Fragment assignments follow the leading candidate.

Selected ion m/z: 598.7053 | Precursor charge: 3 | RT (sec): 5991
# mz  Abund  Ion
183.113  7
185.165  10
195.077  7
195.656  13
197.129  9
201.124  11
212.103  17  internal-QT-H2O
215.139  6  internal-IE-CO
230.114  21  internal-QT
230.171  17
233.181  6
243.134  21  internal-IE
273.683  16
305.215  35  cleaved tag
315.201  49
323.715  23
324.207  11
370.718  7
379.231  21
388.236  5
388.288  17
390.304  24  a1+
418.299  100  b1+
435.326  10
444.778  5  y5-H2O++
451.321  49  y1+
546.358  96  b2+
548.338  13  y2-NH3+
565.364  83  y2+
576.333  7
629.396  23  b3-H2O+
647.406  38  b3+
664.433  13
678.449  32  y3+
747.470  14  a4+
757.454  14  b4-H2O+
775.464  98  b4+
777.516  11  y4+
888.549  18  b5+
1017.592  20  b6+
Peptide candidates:
1. (+304.21)-IQTQIEVINK(+304.21), 0.99
Calculated mass: 1793.0908 Da
Cleavages seen: 9 of 9
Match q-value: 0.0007
Taxon: Rattus norvegicus
Residues the ladder does not order: none

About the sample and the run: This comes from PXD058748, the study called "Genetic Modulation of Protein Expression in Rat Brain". Organism of origin: Rattus norvegicus. The enzyme used for digestion was trypsin. Peptides were fragmented with HCD and the spectra were recorded on Orbitrap Fusion.